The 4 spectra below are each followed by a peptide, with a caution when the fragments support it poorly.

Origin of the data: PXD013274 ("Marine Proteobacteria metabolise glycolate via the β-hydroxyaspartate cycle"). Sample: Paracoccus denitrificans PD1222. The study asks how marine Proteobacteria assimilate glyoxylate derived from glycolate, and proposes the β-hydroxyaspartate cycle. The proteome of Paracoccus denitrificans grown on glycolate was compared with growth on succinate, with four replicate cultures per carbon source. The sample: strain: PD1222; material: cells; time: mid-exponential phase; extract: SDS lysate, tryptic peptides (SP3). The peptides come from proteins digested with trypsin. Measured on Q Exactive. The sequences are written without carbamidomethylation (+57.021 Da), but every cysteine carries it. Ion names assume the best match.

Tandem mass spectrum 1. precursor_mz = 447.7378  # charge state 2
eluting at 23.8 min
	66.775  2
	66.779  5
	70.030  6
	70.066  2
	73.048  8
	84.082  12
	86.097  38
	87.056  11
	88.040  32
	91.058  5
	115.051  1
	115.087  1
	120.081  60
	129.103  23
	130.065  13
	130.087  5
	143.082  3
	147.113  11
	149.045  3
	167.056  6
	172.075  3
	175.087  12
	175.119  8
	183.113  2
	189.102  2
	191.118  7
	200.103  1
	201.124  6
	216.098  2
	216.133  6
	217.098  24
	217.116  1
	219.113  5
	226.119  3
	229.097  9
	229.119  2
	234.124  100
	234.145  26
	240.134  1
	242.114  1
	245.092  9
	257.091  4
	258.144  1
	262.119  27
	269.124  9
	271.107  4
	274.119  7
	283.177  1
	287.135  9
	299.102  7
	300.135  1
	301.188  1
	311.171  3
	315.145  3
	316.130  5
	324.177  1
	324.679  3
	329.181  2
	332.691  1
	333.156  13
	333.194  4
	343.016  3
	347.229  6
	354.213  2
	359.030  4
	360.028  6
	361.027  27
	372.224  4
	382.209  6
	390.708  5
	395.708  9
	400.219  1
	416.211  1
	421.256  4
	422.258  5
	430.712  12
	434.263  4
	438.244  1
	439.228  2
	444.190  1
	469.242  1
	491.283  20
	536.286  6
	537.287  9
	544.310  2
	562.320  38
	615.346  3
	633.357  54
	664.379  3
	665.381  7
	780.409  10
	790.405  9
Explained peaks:
147.113 y1
234.145 y2
347.229 y3
434.263 y4
491.283 y5
562.320 y6
633.357 y7
262.119 b2
333.156 b3
129.103 y1-H2O
130.087 y1-NH3
216.133 y2-H2O
217.116 y2-NH3
544.310 y6-H2O
615.346 y7-H2O
245.092 b2-NH3
315.145 b3-H2O
316.130 b3-NH3
444.190 b5-NH3
87.056 a1
234.124 a2
439.228 precursor-NH3^2
115.087 internal-AA-CO
143.082 internal-AA
183.113 internal-SI-H2O
191.118 internal-FA-CO
200.103 internal-AAG
201.124 internal-SI
216.098 internal-AGS
219.113 internal-FA
240.134 internal-GSI-H2O
258.144 internal-GSI
287.135 internal-AAGS
329.181 internal-AGSI
84.082 imm. K-NH3
86.097 imm. L/I
120.081 imm. F
Possible identities: {"NFAAGSISK": "likely, 65%", "NFAAGSLSK": "long shot, 35%"}
The sequence fits with Ile and with Leu.

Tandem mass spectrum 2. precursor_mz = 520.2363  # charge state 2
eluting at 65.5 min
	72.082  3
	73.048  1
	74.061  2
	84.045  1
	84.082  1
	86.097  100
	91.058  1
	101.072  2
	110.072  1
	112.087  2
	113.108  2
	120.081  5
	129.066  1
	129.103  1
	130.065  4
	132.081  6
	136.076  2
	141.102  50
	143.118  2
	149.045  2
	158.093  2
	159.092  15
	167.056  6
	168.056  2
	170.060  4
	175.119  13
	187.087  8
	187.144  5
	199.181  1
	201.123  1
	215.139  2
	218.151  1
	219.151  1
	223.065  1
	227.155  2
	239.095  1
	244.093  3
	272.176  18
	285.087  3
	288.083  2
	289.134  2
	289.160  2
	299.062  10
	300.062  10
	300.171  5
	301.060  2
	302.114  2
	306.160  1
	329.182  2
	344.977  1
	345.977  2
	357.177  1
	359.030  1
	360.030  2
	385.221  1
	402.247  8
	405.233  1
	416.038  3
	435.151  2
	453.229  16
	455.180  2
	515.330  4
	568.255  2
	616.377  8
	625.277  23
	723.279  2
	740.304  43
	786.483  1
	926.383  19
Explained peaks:
175.119 y1
306.160 y2
453.229 y3
568.255 y4
625.277 y5
740.304 y6
926.383 y7
300.171 b2
158.093 y1-NH3
289.134 y2-NH3
723.279 y6-NH3
455.180 y7-NH3^2
272.176 a2
288.083 internal-DGD
302.114 internal-WD
435.151 internal-DGDF
86.097 imm. L/I
112.087 imm. R-NH3
120.081 imm. F
159.092 imm. W
Possible identities: {"IWDGDFMR": "near certain, 99%"}
Likely also present: AGDIQESAGITILNR, charge 3, m/z 519.95; its peaks: b2 129.066, b3 244.093, y2 289.160, b4 357.177, y3 402.247, y4 515.330, y5 616.377, y7 786.483

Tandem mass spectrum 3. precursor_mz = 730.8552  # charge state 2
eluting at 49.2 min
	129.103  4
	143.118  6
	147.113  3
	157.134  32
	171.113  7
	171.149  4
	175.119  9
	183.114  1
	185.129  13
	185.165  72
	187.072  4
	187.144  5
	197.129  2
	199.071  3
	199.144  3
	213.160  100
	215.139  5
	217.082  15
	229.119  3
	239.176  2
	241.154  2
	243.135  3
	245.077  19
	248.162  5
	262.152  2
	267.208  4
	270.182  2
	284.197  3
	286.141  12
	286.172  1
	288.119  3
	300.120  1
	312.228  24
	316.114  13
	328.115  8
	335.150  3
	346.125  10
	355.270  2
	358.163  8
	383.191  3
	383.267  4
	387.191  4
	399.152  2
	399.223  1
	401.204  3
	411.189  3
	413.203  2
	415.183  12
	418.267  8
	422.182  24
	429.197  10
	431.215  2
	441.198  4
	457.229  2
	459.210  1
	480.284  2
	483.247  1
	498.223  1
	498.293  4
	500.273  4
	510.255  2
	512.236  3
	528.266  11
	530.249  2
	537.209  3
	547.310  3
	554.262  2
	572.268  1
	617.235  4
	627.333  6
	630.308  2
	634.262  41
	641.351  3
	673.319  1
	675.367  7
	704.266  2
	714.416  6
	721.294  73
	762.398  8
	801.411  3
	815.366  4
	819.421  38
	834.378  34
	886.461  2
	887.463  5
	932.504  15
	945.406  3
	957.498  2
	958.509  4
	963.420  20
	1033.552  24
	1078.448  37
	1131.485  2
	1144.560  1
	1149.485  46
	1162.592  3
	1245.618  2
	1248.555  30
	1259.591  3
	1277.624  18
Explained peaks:
175.119 y1
335.150 y2
422.182 y3
537.209 y4
634.262 y5
721.294 y6
834.378 y7
963.420 y8
1078.448 y9
1149.485 y10
1248.555 y11
213.160 b2
312.228 b3
383.267 b4
498.293 b5
627.333 b6
617.235 y5-NH3
704.266 y6-NH3
945.406 y8-H2O
480.284 b5-H2O
185.165 a2
355.270 a4
143.118 internal-VA-CO
171.113 internal-VA
171.149 internal-VV-CO
187.072 internal-AD
199.144 internal-VV
215.139 internal-EI-CO
217.082 internal-DE-CO
243.135 internal-EI
245.077 internal-DE
270.182 internal-VVA
286.141 internal-VAD
300.120 internal-SPD
316.114 internal-ADE
358.163 internal-DEI
413.203 internal-ISPD
415.183 internal-VADE
Possible identities: {"LVVADEISPDSCR": "near certain, 99%"}
Likely also present: ALDETLGSGAEGLTK, charge 2, m/z 731.38; its peaks: y1 147.113, b2 185.129, y2 248.162, y4 418.267, b4 429.197, b5 530.249, y5 547.310, y7 675.367, y8 762.398, y9 819.421, y10 932.504, y11 1033.552, y12 1162.592, y13 1277.624

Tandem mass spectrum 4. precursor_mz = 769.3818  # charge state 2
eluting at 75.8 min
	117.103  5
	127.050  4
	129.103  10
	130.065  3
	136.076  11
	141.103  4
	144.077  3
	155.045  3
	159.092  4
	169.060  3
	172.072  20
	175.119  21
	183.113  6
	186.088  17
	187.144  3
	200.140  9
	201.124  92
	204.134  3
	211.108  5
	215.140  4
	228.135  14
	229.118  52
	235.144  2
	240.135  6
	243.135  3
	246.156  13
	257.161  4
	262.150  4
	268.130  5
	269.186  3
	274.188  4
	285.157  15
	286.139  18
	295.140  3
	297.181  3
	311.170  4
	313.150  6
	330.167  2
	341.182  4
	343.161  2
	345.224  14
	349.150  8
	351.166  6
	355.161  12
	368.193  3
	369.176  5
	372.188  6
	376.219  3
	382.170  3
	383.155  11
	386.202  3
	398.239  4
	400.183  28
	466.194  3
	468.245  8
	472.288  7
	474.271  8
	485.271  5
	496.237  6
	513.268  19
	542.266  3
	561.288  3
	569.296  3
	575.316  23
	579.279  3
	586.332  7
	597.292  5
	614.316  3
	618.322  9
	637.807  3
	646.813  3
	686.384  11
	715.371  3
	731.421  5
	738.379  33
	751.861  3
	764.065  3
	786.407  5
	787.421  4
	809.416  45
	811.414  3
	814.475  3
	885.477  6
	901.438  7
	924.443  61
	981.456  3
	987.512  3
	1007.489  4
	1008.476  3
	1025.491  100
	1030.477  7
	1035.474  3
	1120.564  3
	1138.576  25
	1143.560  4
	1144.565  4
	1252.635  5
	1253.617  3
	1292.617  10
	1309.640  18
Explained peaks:
175.119 y1
246.156 y2
345.224 y3
474.271 y4
575.316 y5
738.379 y6
809.416 y7
924.443 y8
1025.491 y9
1138.576 y10
1309.640 y12
229.118 b2
286.139 b3
400.183 b4
513.268 b5
614.316 b6
1007.489 y9-H2O
1120.564 y10-H2O
646.813 y12-NH3^2
211.108 b2-H2O
268.130 b3-H2O
382.170 b4-H2O
383.155 b4-NH3
496.237 b5-NH3
597.292 b6-NH3
201.124 a2
372.188 a4
485.271 a5
144.077 internal-GN-CO
172.072 internal-GN
187.144 internal-LT-CO
200.140 internal-NL-CO
215.140 internal-LT
228.135 internal-NL
285.157 internal-LGN
330.167 internal-LTD
386.202 internal-GNLT
398.239 internal-LGNL
136.076 imm. Y
Possible identities: {"DLGNLTDAYTEVAR": "near certain, 99%"}